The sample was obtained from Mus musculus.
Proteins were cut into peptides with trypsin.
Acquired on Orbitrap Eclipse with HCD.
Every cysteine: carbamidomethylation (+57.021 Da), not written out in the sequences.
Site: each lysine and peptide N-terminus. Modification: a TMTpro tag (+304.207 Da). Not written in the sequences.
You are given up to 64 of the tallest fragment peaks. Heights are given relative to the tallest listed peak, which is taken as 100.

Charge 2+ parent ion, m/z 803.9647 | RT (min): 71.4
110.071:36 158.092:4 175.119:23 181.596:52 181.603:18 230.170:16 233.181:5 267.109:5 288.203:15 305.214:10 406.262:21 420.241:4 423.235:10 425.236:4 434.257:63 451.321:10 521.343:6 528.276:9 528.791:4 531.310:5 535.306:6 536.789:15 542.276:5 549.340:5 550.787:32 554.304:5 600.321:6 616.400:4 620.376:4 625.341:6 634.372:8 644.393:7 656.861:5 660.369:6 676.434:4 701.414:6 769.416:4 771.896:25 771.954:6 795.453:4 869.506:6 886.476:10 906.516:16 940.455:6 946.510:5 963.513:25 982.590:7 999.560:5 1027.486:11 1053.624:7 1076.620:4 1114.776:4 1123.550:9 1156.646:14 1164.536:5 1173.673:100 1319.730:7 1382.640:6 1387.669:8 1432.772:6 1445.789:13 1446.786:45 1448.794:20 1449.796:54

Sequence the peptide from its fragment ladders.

Precursor at m/z 803.9647 and 2+, hence neutral mass 1605.915 Da.

y-ion series, C-terminus onward, starting at 19.018 (water plus a proton):
y1 175.119: +156.101 = R
y2 288.203: +113.084 = L/I
y4 554.304: +266.101 = possibly E + H (order not shown)
y5 625.341: +71.037 = A
y? 906.516: +281.175 = an unresolved gap
y? 1076.620: +170.104 = possibly A + V, or G + L/I (order not shown)
y? 1173.673: +97.053 = P
Delta mass, final y ion to intact peptide (MH+): 433.25 = E with the terminal +304.21

b ions: N-terminus first, starting mass one proton (1.007):
b1 434.257: +433.250 = E with the terminal +304.21
b2 531.310: +97.053 = P
b3 644.393: +113.083 = L/I
b4 701.414: +57.021 = G
b6 869.506: +168.092 = possibly A + P (order not shown)
b7 982.590: +113.084 = L/I
b8 1053.624: +71.034 = A
b10 1319.730: +266.106 = possibly E + H (order not shown)
Remaining mass between the last b ion and MH+ - H2O: 269.18 = possibly L/I + R (order not shown)

Together the steps give EPLG{168.092}LA{266.106}LR, with each open stretch written as its mass. Read L as L or I.

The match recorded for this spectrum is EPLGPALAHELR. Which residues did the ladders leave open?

- PA: calculated 168.090, observed 168.092
- HE: calculated 266.102, observed 266.106
Whole peptide: calculated 1605.916 Da, measured 1605.915.

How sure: 99%
Labelled peaks:
mz,ion
175.119,y1
288.203,y2
554.304,y4
625.341,y5
906.516,y8
1076.620,y10
1173.673,y11
434.257,b1
531.310,b2
644.393,b3
701.414,b4
869.506,b6
982.590,b7
1053.624,b8
1319.730,b10
660.369,b10^2
158.092,y1-NH3
946.510,y9-NH3
1156.646,y11-NH3
406.262,a1
616.400,a3
795.453,precursor-NH3^2
267.109,int. HE
549.340,int. PLGPAL
110.071,immonium H
305.214,whole tag